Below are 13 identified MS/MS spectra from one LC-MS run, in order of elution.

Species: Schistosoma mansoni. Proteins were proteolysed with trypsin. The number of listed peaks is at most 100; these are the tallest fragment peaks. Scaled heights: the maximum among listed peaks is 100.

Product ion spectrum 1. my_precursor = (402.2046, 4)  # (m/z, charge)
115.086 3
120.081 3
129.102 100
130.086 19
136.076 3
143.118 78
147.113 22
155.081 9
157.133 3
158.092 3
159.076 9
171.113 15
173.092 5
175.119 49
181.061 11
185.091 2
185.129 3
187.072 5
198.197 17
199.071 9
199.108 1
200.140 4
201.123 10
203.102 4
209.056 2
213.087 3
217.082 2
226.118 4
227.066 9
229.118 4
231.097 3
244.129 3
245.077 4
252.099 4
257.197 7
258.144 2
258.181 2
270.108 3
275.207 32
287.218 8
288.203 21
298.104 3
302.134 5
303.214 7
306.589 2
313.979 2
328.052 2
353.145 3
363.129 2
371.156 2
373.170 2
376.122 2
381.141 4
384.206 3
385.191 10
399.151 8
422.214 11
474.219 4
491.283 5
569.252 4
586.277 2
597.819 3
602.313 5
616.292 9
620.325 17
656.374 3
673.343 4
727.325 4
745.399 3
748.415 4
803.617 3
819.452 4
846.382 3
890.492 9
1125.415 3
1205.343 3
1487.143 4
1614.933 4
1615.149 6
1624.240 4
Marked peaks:
147.113: y1 +K
275.207: y2 +K
491.283: y4 +TD
620.325: y5 +E
748.415: y6 +K
819.452: y7 +A
890.492: y8 +A
171.113: b2 +AV
129.102: y1-H2O
130.086: y1-NH3
257.197: y2-H2O
258.181: y2-NH3
602.313: y5-H2O
569.252: b6-H2O
143.118: a2
302.134: int(ATE)
373.170: int(ATEA)
474.219: int(KETD)
Plausible peptides:
  AVEDATEAAKETDKK (0.99)
Explained intensity: 50%
Bond coverage: 8 of 14

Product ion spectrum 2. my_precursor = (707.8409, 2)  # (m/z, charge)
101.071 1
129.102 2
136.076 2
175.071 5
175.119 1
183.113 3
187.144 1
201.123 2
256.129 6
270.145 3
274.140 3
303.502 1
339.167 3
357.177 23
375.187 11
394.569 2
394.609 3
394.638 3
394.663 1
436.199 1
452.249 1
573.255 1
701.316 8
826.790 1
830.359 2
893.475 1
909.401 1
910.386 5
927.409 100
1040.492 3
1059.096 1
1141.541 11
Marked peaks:
175.119: y1 +R
436.199: y3 +C[Carbamidomethyl]T
573.255: y4 +H
701.316: y5 +Q
830.359: y6 +E
927.409: y7 +P
1040.492: y8 +I
1141.541: y9 +T
175.071: b2 +SS
274.140: b3 +V
375.187: b4 +T
909.401: y7-H2O
910.386: y7-NH3
256.129: b3-H2O
357.177: b4-H2O
183.113: int(VT-H2O)
201.123: int(VT)
101.071: imm Q
Plausible peptides:
  SSVTIPEQHC[Carbamidomethyl]TR (0.99)
Explained intensity: 88%
Bond coverage: 9 of 11

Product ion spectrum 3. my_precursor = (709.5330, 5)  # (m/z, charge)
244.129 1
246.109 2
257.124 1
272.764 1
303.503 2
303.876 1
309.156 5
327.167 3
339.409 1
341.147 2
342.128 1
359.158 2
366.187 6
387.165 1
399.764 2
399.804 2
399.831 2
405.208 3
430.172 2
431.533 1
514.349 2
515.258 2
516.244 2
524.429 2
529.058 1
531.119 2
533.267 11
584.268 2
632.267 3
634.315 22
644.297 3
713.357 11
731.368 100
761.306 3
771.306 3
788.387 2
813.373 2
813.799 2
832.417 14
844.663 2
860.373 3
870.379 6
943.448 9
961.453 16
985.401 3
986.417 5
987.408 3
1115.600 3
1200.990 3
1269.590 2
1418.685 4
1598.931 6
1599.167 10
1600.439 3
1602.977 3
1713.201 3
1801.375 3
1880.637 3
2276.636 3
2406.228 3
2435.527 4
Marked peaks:
405.208: y3 +TER
533.267: y4 +Q
634.315: y5 +T
731.368: y6 +P
366.187: y6²⁺
832.417: y7 +T
961.453: y8 +E
246.109: b3 +STG
771.306: b7
870.379: b8 +V
985.401: b9 +D
1269.590: b12 +KGV
515.258: y4-H2O
516.244: y4-NH3
713.357: y6-H2O
943.448: y8-H2O
244.129: int(DK)
309.156: int(PQT-H2O)
327.167: int(PQT)
341.147: int(TQE-H2O)
359.158: int(TQE)
430.172: int(YHE)
584.268: int(PQTQE)
Plausible peptides:
  STGMQHEVDKGVVETTYHEPQTQETPTQTER (0.90)
Explained intensity: 70%
Bond coverage: 11 of 30

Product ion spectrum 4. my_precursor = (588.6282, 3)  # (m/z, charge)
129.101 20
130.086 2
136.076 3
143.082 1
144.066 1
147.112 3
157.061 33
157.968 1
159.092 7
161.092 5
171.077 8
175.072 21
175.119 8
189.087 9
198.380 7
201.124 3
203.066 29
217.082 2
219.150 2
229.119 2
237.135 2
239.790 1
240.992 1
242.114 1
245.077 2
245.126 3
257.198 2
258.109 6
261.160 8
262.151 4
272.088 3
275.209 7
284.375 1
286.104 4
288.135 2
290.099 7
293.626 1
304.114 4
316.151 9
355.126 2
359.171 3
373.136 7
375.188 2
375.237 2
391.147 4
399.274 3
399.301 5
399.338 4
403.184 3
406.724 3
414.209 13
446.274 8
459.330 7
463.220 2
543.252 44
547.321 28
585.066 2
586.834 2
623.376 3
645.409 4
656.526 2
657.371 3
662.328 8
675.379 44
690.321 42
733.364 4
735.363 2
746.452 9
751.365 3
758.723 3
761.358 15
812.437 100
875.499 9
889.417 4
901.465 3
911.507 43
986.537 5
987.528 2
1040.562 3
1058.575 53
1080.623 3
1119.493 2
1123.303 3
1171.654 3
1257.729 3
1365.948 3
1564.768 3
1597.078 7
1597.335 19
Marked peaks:
175.119: y1 +R
262.151: y2 +S
375.237: y3 +I
446.274: y4 +A
547.321: y5 +T
675.379: y6 +Q
812.437: y7 +H
406.724: y7²⁺
911.507: y8 +V
1058.575: y9 +F
1171.654: y10 +I
203.066: b2 +SD
304.114: b3 +T
391.147: b4 +S
245.126: y2-NH3
657.371: y6-H2O
1040.562: y9-H2O
286.104: b3-H2O
373.136: b4-H2O
175.072: a2
161.092: int(TS-CO)
171.077: int(TS-H2O)
189.087: int(TS)
201.124: int(IS)
217.082: int(DT)
229.119: int(DI)
237.135: int(VH)
261.160: int(IF)
272.088: int(SSD-H2O)
290.099: int(SSD)
316.151: int(SDI)
403.184: int(SSDI)
463.220: int(SDIF)
Plausible peptides:
  SDTSSDIFVHQTAISR (0.90)
Explained intensity: 55%
Bond coverage: 13 of 15
Likely interfering peptide: RAADEFAQETWAIKK [z=3] - y1 147.112, y2 275.209, b4 414.209, y4 459.330, b5 543.252, y5 645.409, b6 690.321, y6 746.452, b7 761.358, y7 875.499, b8 889.417

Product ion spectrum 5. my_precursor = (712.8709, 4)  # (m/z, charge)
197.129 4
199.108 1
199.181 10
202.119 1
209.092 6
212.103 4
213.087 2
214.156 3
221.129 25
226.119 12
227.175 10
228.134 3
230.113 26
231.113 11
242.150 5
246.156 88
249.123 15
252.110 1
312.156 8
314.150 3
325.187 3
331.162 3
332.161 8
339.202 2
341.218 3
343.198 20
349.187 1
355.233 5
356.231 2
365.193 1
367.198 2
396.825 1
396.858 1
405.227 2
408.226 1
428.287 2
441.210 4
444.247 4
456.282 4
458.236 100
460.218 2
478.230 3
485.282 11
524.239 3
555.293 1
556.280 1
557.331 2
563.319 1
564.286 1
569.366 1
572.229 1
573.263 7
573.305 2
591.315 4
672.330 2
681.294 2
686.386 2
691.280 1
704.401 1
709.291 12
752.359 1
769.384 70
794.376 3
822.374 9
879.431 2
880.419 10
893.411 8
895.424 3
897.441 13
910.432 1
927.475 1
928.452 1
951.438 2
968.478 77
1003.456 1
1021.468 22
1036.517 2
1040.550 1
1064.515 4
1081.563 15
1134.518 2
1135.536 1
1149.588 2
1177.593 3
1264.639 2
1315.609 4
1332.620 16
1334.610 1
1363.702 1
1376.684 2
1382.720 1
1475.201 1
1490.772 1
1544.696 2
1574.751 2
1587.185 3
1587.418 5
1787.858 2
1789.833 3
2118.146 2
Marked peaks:
246.156: y2 +AR
458.236: y4 +PD
573.263: y5 +D
672.330: y6 +V
769.384: y7 +P
897.441: y8 +Q
968.478: y9 +A
1081.563: y10 +I
1789.833: y17
895.424: y17²⁺
249.123: b2 +FT
478.230: b4 +TQ
591.315: b5 +L
704.401: b6 +I
1040.550: b19²⁺
441.210: y4-NH3
752.359: y7-NH3
879.431: y8-H2O
880.419: y8-NH3
1064.515: y20-NH3²⁺
231.113: b2-H2O
332.161: b3-H2O
460.218: b4-H2O
573.305: b5-H2O
686.386: b6-H2O
221.129: a2
563.319: a5
197.129: int(PV)
199.108: int(PT)
199.181: int(LI-CO)
202.119: int(TQ-CO)
212.103: int(TQ-H2O)
213.087: int(DP)
214.156: int(QL-CO)
226.119: int(QP)
227.175: int(LI)
228.134: int(IN)
230.113: int(TQ)
242.150: int(QL)
252.110: int(NH)
312.156: int(PVD)
325.187: int(QPV)
331.162: int(TTQ)
341.218: int(IIN)
343.198: int(TQL)
355.233: int(QLI)
356.231: int(INK)
365.193: int(NHI)
444.247: int(TTQL)
456.282: int(TQLI)
524.239: int(PVDPD)
572.229: int(PTSGDN)
Plausible peptides:
  FTTQLIINKPTSGDNHIAQPVDPDAR (0.99)
Explained intensity: 79%
Bond coverage: 13 of 25

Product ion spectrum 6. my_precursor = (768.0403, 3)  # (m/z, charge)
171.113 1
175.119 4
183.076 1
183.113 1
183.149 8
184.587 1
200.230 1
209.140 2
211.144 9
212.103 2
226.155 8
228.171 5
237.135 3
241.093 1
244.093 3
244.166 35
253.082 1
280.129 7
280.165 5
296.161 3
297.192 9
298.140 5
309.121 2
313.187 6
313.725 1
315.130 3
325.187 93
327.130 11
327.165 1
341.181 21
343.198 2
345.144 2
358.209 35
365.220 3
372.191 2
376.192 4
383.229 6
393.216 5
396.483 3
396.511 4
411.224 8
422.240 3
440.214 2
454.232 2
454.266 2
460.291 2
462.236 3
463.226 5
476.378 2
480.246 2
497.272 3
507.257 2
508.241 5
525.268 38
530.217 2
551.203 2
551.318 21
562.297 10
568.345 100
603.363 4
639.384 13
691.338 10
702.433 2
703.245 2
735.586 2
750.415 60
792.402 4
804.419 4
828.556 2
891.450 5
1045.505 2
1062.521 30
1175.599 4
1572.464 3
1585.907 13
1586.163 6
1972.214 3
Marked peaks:
175.119: y1 +R
376.192: y4 +GGS
463.226: y5 +S
562.297: y6 +V
691.338: y7 +E
804.419: y8 +L
891.450: y9 +S
1062.521: y11 +GN
1175.599: y12 +I
244.093: b2 +EN
345.144: b3 +T
327.130: b3-H2O
440.214: b4-H2O
Plausible peptides:
  ENTLGPDNSAQIGNSLEVSGGSR (0.90)
Explained intensity: 13%
Bond coverage: 11 of 22

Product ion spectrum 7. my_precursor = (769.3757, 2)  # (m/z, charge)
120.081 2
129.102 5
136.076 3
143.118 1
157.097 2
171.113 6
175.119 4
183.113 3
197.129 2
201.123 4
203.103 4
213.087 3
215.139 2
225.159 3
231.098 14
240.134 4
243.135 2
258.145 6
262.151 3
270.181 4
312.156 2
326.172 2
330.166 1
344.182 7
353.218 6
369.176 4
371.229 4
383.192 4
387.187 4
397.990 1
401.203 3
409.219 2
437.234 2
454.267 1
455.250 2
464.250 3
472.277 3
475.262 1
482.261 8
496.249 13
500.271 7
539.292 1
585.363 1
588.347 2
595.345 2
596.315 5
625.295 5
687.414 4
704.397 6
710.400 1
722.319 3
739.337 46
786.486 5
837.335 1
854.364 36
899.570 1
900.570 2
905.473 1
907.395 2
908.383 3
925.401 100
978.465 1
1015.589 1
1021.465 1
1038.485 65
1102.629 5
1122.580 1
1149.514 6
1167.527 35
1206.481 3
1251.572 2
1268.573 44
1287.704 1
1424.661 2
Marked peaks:
175.119: y1 +R
262.151: y2 +S
409.219: y3 +F
496.249: y4 +S
625.295: y5 +E
739.337: y6 +N
854.364: y7 +D
925.401: y8 +A
1038.485: y9 +I
1167.527: y10 +E
1268.573: y11 +T
1424.661: y13 +GV
171.113: b2 +LG
270.181: b3 +V
371.229: b4 +T
500.271: b5 +E
837.335: y7-NH3
907.395: y8-H2O
908.383: y8-NH3
1021.465: y9-NH3
1149.514: y10-H2O
353.218: b4-H2O
482.261: b5-H2O
595.345: b6-H2O
143.118: a2
472.277: a5
129.102: int(GV-CO)
157.097: int(GV)
183.113: int(VT-H2O)
201.123: int(VT)
203.103: int(TE-CO)
213.087: int(TE-H2O)
215.139: int(EI-CO)
231.098: int(TE)
240.134: int(GVT-H2O)
243.135: int(EI)
258.145: int(GVT)
312.156: int(VTE-H2O)
326.172: int(TEI-H2O)
330.166: int(VTE)
344.182: int(TEI)
387.187: int(GVTE)
120.081: imm F
Plausible peptides:
  LGVTEIADNESFSR (0.99)
Explained intensity: 86%
Bond coverage: 13 of 13
Likely interfering peptide: YSANSDIVVITAGAR [z=2] - y5 475.262, y6 588.347, y7 687.414, y8 786.486, y9 899.570

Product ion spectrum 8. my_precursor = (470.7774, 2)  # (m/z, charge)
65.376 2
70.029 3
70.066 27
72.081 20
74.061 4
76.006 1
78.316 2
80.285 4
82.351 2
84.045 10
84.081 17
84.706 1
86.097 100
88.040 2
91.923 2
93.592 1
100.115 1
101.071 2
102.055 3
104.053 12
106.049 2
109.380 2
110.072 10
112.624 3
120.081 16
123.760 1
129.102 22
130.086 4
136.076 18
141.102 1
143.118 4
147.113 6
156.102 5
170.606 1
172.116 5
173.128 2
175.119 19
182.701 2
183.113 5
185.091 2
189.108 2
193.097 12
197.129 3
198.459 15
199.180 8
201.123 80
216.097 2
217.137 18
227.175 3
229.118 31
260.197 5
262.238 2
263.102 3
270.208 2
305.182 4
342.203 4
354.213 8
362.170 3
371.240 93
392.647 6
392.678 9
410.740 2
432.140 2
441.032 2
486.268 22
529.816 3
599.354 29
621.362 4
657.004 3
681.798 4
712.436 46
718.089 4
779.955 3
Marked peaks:
175.119: y1 +R
371.240: y3 +PV
486.268: y4 +D
599.354: y5 +L
712.436: y6 +L
229.118: b2 +DI
342.203: b3 +L
354.213: y3-NH3
88.040: a1
201.123: a2
197.129: int(PV)
199.180: int(IL-CO)
227.175: int(IL)
70.066: imm P
72.081: imm V
86.097: imm L/I
Plausible peptides:
  DILLDPVR (0.99)
Explained intensity: 63%
Bond coverage: 5 of 7

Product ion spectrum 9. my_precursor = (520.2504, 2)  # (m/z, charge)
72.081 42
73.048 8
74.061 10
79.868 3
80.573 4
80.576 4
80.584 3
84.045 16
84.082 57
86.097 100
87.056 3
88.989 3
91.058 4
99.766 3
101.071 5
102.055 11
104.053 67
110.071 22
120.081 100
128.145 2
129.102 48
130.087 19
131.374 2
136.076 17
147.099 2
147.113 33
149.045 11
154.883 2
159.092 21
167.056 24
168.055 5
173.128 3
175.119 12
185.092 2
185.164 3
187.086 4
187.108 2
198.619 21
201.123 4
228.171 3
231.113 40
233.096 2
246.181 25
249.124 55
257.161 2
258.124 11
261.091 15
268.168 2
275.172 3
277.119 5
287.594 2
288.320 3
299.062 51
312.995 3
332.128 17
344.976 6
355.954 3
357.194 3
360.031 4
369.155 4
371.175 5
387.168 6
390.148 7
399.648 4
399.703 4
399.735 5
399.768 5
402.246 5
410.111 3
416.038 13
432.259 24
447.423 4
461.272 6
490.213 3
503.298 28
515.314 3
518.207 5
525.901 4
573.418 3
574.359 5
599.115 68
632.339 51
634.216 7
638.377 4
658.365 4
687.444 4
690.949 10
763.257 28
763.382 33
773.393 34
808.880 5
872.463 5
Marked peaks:
147.113: y1 +K
246.181: y2 +V
432.259: y3 +W
503.298: y4 +A
632.339: y5 +E
763.382: y6 +M
277.119: b2 +EF
129.102: y1-H2O
130.087: y1-NH3
228.171: y2-H2O
390.148: b3-H2O
102.055: a1
249.124: a2
332.128: int(MEA)
357.194: int(AWV)
369.155: int(EAW-H2O)
387.168: int(EAW)
518.207: int(MEAW)
72.081: imm V
84.045: imm E-H2O
84.082: imm K-NH3
104.053: imm M
120.081: imm F
159.092: imm W
Plausible peptides:
  EFMEAWVK (0.99)
Explained intensity: 50%
Bond coverage: 6 of 7
Likely interfering peptide: FRVPTGDVLLSVQK [z=3] - y2 275.172, y4 461.272, y5 574.359, b6 658.365, y6 687.444, b7 773.393, b8 872.463

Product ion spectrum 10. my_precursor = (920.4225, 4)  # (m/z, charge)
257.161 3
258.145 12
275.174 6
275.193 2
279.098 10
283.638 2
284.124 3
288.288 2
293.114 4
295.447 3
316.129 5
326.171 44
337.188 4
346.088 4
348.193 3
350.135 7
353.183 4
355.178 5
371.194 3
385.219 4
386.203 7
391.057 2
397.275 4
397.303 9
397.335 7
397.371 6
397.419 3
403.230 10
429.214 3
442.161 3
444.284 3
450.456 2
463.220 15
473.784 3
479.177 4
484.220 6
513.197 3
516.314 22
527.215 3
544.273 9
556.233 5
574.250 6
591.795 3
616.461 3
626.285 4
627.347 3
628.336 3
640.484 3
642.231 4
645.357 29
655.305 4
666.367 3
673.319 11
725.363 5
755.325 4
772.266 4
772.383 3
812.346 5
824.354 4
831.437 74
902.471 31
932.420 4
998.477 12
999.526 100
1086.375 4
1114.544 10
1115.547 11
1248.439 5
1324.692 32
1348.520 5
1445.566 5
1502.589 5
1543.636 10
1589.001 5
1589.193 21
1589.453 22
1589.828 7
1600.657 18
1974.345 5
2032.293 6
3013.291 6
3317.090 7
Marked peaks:
275.174: y2 +QK
403.230: y3 +Q
516.314: y4 +L
645.357: y5 +E
831.437: y6 +W
902.471: y7 +A
999.526: y8 +P
1324.692: y11 +PID
348.193: b3 +AIY
463.220: b4 +D
626.285: b5 +Y
755.325: b6 +E
812.346: b7 +G
257.161: y2-H2O
258.145: y2-NH3
385.219: y3-H2O
386.203: y3-NH3
627.347: y5-H2O
628.336: y5-NH3
279.098: int(YD)
284.124: int(EGP)
293.114: int(YE)
316.129: int(WE)
326.171: int(PID)
346.088: int(DDD)
350.135: int(YEG)
353.183: int(ELQ-H2O)
355.178: int(PAW)
371.194: int(ELQ)
429.214: int(WEL)
442.161: int(YDY)
484.220: int(PAWE)
725.363: int(PAWELQ)
Plausible peptides:
  AIYDYEGPVDDDDDVESNKDVPIDPAWELQQK (0.90)
Explained intensity: 62%
Bond coverage: 13 of 31

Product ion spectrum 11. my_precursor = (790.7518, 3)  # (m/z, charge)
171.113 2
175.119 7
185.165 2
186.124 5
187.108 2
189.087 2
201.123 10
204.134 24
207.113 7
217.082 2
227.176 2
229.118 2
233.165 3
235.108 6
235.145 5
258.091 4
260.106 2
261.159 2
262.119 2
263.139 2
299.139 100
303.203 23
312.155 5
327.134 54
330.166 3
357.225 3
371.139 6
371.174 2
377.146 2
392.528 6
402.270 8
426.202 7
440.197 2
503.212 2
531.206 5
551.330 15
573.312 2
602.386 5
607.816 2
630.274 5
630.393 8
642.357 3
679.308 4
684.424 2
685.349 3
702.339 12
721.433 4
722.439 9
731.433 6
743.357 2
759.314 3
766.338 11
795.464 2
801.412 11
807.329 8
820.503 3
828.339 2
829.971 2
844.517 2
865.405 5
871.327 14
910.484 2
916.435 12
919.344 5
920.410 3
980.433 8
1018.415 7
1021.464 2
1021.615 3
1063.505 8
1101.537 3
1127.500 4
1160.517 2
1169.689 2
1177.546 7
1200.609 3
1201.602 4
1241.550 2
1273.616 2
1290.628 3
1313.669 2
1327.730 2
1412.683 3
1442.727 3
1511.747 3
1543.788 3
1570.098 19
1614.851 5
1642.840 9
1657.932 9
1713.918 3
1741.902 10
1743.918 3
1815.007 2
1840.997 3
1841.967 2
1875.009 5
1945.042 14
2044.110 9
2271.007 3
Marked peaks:
204.134: y2 +GK
303.203: y3 +V
402.270: y4 +V
602.386: y6 +SL
731.433: y7 +E
844.517: y8 +L
1657.932: y15
1945.042: y18 +ATD
2044.110: y19 +V
327.134: b2 +YY
426.202: b3 +V
186.124: y2-H2O
187.108: y2-NH3
299.139: a2
312.155: int(LES-H2O)
330.166: int(LES)
Plausible peptides:
  YYVATDVRPTC[Carbamidomethyl]SLLESLVVGK (0.90)
Explained intensity: 42%
Bond coverage: 9 of 20

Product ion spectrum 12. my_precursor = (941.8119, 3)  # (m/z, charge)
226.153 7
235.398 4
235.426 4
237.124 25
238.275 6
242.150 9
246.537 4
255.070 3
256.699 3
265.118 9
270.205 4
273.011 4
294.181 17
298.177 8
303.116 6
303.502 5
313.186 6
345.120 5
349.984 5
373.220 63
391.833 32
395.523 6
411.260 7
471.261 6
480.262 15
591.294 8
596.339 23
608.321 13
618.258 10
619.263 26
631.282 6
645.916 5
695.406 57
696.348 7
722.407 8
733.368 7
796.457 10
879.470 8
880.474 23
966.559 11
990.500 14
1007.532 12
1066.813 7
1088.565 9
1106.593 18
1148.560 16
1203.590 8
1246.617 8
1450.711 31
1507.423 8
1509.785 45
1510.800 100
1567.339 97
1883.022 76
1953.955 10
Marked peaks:
294.181: y2 +FK
480.262: y3 +W
608.321: y4 +Q
879.470: y7 +SAI
1007.532: y8 +Q
1106.593: y9 +V
1450.711: y12 +PSC[Carbamidomethyl]
966.559: b10
591.294: y4-NH3
990.500: y8-NH3
Plausible peptides:
  GIPKGEALVTYEDPSC[Carbamidomethyl]VQSAIQWFK (0.90)
Explained intensity: 16%
Bond coverage: 8 of 24

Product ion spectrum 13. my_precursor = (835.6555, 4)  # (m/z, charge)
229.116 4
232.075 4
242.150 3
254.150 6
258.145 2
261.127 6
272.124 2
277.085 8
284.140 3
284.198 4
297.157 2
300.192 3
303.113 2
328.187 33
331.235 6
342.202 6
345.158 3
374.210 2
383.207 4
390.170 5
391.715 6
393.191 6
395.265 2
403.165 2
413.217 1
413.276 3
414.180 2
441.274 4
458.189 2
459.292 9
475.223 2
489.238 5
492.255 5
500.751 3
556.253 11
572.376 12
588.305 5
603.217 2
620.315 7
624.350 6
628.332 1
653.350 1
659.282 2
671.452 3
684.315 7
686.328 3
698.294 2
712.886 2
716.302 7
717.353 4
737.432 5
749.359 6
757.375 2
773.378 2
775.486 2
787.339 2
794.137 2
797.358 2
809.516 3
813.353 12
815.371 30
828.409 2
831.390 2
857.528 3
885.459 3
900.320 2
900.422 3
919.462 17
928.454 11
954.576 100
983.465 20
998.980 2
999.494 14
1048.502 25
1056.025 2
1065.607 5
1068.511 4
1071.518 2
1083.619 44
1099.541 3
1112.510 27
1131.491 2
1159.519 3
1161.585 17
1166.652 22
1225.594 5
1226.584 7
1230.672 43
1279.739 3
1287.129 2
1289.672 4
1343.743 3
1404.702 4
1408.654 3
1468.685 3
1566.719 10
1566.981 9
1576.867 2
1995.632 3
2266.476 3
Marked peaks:
393.191: y3 +AM[Oxidation]R
556.253: y4 +Y
684.315: y5 +Q
813.353: y6 +E
983.465: y8 +GL
1112.510: y9 +E
1225.594: y10 +I
1468.685: y12 +DK
998.980: y18²⁺
284.198: b3 +VIA
686.328: b8
815.371: b9 +E
928.454: b10 +I
999.494: b11 +A
1159.519: b12 +C[Carbamidomethyl]
492.255: y4-CH4SO
620.315: y5-CH4SO
749.359: y6-CH4SO
919.462: y8-CH4SO
1048.502: y9-CH4SO
1161.585: y10-CH4SO
1404.702: y12-CH4SO
797.358: b9-H2O
831.390: precursor-NH3⁴⁺
242.150: int(IAG)
258.145: int(SVA)
272.124: int(AAE)
300.192: int(LSV)
303.113: int(AC[Carbamidomethyl]A)
345.158: int(IAC[Carbamidomethyl])
403.165: int(C[Carbamidomethyl]EI)
Plausible peptides:
  VIAGGGAC[Carbamidomethyl]EIAC[Carbamidomethyl]ALSVAAEADKIEGLEQYAM[Oxidation]R (0.90)
Explained intensity: 35%
Bond coverage: 15 of 31